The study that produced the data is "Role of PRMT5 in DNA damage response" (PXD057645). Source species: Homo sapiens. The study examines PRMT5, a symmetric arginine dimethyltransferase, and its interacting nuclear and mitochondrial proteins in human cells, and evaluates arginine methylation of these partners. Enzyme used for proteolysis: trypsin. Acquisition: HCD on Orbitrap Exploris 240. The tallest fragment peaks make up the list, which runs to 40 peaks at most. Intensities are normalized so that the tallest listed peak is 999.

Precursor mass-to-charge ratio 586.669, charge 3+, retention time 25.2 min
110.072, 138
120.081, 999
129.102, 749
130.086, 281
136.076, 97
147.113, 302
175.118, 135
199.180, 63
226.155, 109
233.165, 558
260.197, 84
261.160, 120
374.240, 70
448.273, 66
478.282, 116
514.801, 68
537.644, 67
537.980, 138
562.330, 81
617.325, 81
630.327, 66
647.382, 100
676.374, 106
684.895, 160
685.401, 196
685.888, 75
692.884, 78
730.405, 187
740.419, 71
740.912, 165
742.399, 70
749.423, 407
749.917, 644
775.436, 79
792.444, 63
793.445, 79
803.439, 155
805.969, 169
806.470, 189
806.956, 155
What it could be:
  FLEKREPKLNENIK | firm
PTMs: none | Molecular formula: C79H132N22O23 | Theoretical neutral mass: 1756.9836 Da | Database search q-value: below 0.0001 | Neutral mass: 1756.985 Da | Order not shown by the fragments: K4-E6, P7-K8, N10-E11
Explained peaks: {"y1+": 147.113, "y2+": 260.197, "y3+": 374.240, "y5+": 617.325, "y6+": 730.405, "y8++": 478.282, "y11++": 684.895, "y12++": 749.423, "y13++": 805.969, "y13+++": 537.644, "b2+": 261.160, "b6+": 803.439, "b8++": 514.801, "b11++": 692.884, "y1-H2O+": 129.102, "y1-NH3+": 130.086, "y12-H2O++": 740.419, "b9-H2O++": 562.330, "a2+": 233.165, "int(PK)": 226.155, "F immonium": 120.081, "y11++ isotope": 685.401, "y13++ isotope": 806.470}